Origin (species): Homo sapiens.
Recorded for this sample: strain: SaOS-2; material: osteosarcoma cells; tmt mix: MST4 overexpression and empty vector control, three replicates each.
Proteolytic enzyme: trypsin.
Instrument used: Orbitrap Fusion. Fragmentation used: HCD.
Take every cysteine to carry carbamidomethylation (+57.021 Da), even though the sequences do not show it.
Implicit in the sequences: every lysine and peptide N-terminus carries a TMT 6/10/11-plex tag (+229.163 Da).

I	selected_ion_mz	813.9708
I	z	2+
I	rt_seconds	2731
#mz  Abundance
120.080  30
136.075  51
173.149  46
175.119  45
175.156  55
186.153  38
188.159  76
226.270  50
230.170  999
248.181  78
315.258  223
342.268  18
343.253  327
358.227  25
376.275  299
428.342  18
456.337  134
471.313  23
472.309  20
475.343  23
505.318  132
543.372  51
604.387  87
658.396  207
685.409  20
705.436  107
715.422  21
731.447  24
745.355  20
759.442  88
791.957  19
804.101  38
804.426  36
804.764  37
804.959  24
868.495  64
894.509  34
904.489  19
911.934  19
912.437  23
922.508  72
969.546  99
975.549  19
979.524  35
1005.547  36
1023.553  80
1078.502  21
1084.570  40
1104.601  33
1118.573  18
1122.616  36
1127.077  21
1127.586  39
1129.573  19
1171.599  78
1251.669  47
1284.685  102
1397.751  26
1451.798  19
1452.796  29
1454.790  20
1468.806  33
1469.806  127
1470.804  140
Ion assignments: tag ion at 230.17 | b1 at 343.25 | y1 at 376.28 | a1 at 315.26 | b4 at 658.40 | b2 at 456.34 | y2 at 505.32 | y4 at 705.44 | y9 at 1284.69 | y6 at 969.55 | b5 at 759.44 | y3 at 604.39 | b7 at 1023.55 | y8 at 1171.60 | b6 at 922.51 | y5 at 868.50 | b3 at 543.37 | immonium Y at 136.08 | b9 at 1251.67 | y7 at 1084.57 | b8 at 1122.62 | b7-18 at 1005.55 | a6 at 894.51 | b8-18 at 1104.60 | precursor-18^2 at 804.96 | a5 at 731.45 | b6-18 at 904.49 | a2 at 428.34
Best hit: ILSDTYTVEK, very strong
Molecular formula: C68[13C]8H125N13[15N]2O23
Mass error: -0.7 ppm
Backbone bonds with an ion: 9 of 9
From protein: HAUS augmin-like complex subunit 4 (HAUS4, Q9H6D7)
Location: 286-295
Protein's organism: Homo sapiens
Residues whose order the peaks leave open: none